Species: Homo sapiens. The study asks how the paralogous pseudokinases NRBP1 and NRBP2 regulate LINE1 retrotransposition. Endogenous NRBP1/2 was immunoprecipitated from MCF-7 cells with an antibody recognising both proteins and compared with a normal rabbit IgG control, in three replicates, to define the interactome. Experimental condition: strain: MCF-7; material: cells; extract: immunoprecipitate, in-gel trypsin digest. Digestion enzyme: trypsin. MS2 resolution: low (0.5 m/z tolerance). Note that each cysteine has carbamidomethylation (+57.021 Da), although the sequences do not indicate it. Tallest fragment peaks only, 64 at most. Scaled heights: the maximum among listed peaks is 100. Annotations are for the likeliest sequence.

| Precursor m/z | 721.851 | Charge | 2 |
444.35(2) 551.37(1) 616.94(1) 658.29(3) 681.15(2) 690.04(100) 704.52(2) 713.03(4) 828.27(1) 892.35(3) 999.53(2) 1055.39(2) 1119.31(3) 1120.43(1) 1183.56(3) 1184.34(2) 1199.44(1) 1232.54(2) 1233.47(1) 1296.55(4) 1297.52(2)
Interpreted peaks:
551.37: y4+
658.29: b6+
681.15: y5-NH3+
713.03: precursor-H2O++
892.35: b8+
1055.39: b9+
1183.56: b10+
1296.55: b11+
1297.52: b11+ M+1
Best hit: SRAEAE(me)SM(ox)YQIK, probability 40%
Measured neutral mass: 1441.687 Da